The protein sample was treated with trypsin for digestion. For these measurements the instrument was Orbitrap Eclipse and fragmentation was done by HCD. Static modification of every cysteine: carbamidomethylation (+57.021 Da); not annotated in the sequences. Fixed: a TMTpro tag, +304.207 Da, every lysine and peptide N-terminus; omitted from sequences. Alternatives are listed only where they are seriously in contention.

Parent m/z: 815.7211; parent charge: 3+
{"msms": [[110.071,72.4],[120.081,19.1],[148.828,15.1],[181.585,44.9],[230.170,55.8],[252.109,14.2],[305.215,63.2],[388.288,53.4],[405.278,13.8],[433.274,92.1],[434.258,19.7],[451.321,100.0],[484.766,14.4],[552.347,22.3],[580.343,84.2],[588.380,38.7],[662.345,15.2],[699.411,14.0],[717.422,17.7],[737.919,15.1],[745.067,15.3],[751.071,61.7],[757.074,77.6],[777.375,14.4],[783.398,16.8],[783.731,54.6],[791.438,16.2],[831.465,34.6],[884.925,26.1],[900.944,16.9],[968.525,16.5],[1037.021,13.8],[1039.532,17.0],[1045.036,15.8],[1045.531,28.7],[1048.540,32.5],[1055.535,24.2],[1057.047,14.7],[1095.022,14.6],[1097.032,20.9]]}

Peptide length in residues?
The peptide has 14 residues.

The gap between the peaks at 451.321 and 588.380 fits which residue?
Taking the difference yields 137.059, in agreement with histidine (H), residue mass 137.059.

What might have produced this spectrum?
QFPNS[Phospho]EENFHNEHK
Match confidence: 0.99

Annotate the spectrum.
110.071: immonium H
120.081: immonium F
252.109: int. HN
305.215: cleaved tag
405.278: a1
433.274: b1
451.321: y1
484.766: y5^2
552.347: a2
580.343: b2
588.380: y2
699.411: y3-H2O
717.422: y3
791.438: b4
831.465: y4
968.525: y5

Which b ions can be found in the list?
b1, b2 and b4.